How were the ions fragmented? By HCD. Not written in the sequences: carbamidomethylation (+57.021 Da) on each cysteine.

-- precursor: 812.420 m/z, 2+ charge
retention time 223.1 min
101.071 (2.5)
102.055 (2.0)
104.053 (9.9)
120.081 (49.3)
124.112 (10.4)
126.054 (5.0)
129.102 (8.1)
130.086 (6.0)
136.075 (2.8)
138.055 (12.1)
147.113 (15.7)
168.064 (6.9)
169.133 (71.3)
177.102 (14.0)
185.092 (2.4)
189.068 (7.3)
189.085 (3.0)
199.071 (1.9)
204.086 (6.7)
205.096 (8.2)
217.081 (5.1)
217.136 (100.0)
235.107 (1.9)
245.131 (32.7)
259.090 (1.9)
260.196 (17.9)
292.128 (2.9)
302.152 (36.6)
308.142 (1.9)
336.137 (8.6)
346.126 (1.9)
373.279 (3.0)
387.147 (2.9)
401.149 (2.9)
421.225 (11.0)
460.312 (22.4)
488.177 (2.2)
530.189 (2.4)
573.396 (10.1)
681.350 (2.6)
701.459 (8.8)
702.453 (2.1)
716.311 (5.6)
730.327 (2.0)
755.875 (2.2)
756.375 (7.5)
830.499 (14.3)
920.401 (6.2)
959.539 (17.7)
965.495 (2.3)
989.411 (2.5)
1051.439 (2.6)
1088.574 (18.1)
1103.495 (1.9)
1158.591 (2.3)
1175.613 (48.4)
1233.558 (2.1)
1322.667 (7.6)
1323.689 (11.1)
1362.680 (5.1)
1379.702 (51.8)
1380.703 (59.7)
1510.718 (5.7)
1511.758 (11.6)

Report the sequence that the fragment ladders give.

Precursor m/z = 812.420, charge = 2+, neutral mass = 1622.825 Da.

The y series is read from the C-terminus and starts from water plus a proton (19.018):
y1 147.113: +128.095 = K
y2 260.196: +113.083 = L/I
y3 373.279: +113.083 = L/I
y4 460.312: +87.033 = S
y5 573.396: +113.084 = L/I
y6 701.459: +128.063 = Q
y7 830.499: +129.040 = E
y8 959.539: +129.040 = E
y9 1088.574: +129.035 = E
y10 1175.613: +87.039 = S
y12 1379.702: +204.089 = a gap (could be F + G, in either order)
Spacing between the final y ion and MH+: 244.13 = a gap (could be F + P, or L/I + M, in either order)

b ladder from the N-terminus, baseline proton = 1.007:
b2 245.131: +244.124 = a gap (could be F + P, or L/I + M, in either order)
b3 302.152: +57.021 = G
b 1051.439: +749.287 = a stretch of undetermined residues

Given the precursor mass, the b ion at 302.152 and the y ion at 1175.613 break bonds that are 147.07 apart: F

These steps get as far as [244.124 Da]GFSEEEQLSLLK, leaving the gaps open. Any L could be I.

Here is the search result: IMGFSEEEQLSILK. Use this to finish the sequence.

IM accounts for the 244.124 gap (calc. 244.125).
Whole peptide: calculated 1622.823 Da, measured 1622.825.

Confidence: confident
Peak labels: 101.071 (Imm-Q), 102.055 (Imm-E), 104.053 (Imm-M), 120.081 (Imm-F), 129.102 (y1-H2O), 130.086 (y1-NH3), 147.113 (y1), 177.102 (internal GF-CO), 189.068 (internal MG), 189.085 (internal SE-CO), 199.071 (internal SE-H2O), 205.096 (internal GF), 217.081 (internal SE), 217.136 (a2), 235.107 (internal FS), 245.131 (b2), 259.090 (internal EE), 260.196 (y2), 292.128 (internal GFS), 302.152 (b3), 336.137 (internal MGF), 346.126 (internal SEE), 373.279 (y3), 387.147 (internal EEQ), 460.312 (y4), 573.396 (y5), 681.350 (y12-H2O^2), 701.459 (y6), 755.875 (y13^2), 830.499 (y7), 959.539 (y8), 1051.439 (b9), 1088.574 (y9), 1158.591 (y10-NH3), 1175.613 (y10), 1362.680 (y12-NH3), 1379.702 (y12), 1380.703 (y12 iso1)